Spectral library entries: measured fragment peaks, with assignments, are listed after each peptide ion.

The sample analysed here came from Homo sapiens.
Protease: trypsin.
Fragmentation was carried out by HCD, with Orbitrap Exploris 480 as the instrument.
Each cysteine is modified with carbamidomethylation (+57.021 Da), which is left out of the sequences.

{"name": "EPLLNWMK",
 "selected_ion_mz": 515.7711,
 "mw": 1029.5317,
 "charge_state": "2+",
 "data": [[578.2734, 100, "y4"], [691.3571, 80, "y5"], [209.0913, 60, "b2-H2O"], [804.4401, 60, "y6"], [181.0965, 39], [147.1123, 33, "y1"], [464.2311, 32, "y3"], [278.1523, 30, "y2"], [294.1802, 28], [199.1799, 17, "int. LL-CO"], [561.2471, 15, "y4-NH3"], [130.0859, 15, "y1-NH3"], [407.2641, 15], [451.2500, 14, "y7++"], [498.2545, 14], [301.1288, 13, "int. NW"], [341.2178, 12, "int. LLN"], [603.3214, 10], [735.3806, 10, "b6-H2O"], [414.2129, 9, "int. LNW"], [129.1017, 9, "y1-H2O"], [549.3015, 8, "b5-H2O"], [435.2585, 8, "b4-H2O"], [432.1671, 8, "int. NWM"], [716.4064, 8], [273.1333, 7, "int. NW-CO"], [199.1069, 7, "a2"], [228.1335, 6, "int. LN"], [674.3322, 6, "y5-NH3"], [227.1739, 6, "int. LL"], [322.1744, 6, "b3-H2O"], [183.1484, 5, "int. PL-CO"], [159.0912, 5, "imm(W)"], [702.3263, 4], [829.4863, 4], [787.4124, 3, "y6-NH3"], [290.1303, 3], [527.2933, 3, "int. LLNW"], [130.0656, 3], [211.1427, 3, "int. PL"]]}
Assignment confidence: secure, 99%

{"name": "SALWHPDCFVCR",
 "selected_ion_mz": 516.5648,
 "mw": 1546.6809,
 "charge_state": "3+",
 "data": [[953.3935, 100, "y7"], [131.0810, 69, "a2"], [110.0709, 32, "imm(H)"], [545.7291, 31, "y8++"], [324.1446, 29, "int. WH"], [437.2284, 28, "int. LWH"], [159.0760, 26, "b2"], [817.4456, 22], [918.4916, 19], [536.7249, 19, "y8-H2O++"], [695.3052, 15, "y10++"], [557.3600, 14], [187.1431, 14], [741.3156, 13, "y5"], [477.2008, 11, "y7++"], [638.7673, 11, "y9++"], [307.1176, 10], [499.2870, 10], [1090.4595, 9, "y8"], [688.4056, 9], [630.2589, 9, "y9-NH3++"], [120.0806, 8, "imm(F)"], [498.3026, 8], [434.2174, 8, "y3"], [215.1383, 7], [235.1179, 7, "int. HP"], [581.2833, 7, "y4"], [159.0916, 7, "imm(W)"], [856.3438, 7, "y6"], [335.1497, 7, "y2"], [480.7173, 5], [166.0604, 5], [224.1182, 5], [296.1522, 5, "int. WH-CO"], [326.1675, 5], [730.8282, 5, "y11++"], [147.1121, 5], [197.1280, 5], [699.4054, 4], [142.1221, 4]]}
Assignment confidence: secure, 99%

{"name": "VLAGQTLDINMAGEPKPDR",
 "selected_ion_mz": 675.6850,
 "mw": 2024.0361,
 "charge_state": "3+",
 "data": [[173.1279, 100], [341.2174, 99, "b4"], [185.1639, 85, "a2"], [906.9435, 58, "y17++"], [213.1587, 56, "b2"], [778.8887, 42, "y14++"], [201.1230, 37], [1126.5576, 34], [612.3370, 34, "y5"], [871.9272, 34, "y16++ M+1"], [1114.5352, 33, "y10"], [869.4470, 29, "y8"], [798.4039, 28, "y7"], [871.4267, 26, "y16++"], [998.5126, 26], [671.8229, 25, "y12++"], [216.0979, 22], [1000.4780, 18, "y9"], [654.3588, 18], [720.3826, 17], [557.7662, 17, "y10++"], [136.0754, 17], [244.1658, 16], [1326.6765, 16], [728.3694, 16, "y13++"], [1225.6345, 15], [386.2022, 15], [805.4323, 15], [663.8401, 15], [842.9231, 15, "y15++"], [228.1341, 14, "int. IN"], [1099.5490, 14], [672.8436, 13], [110.0711, 13], [227.6796, 13], [614.3105, 13, "y11++"], [862.9102, 13, "y16-NH3++"], [673.8662, 12], [885.4303, 12], [898.4390, 12, "y17-NH3++"]]}
Assignment confidence: secure, 99%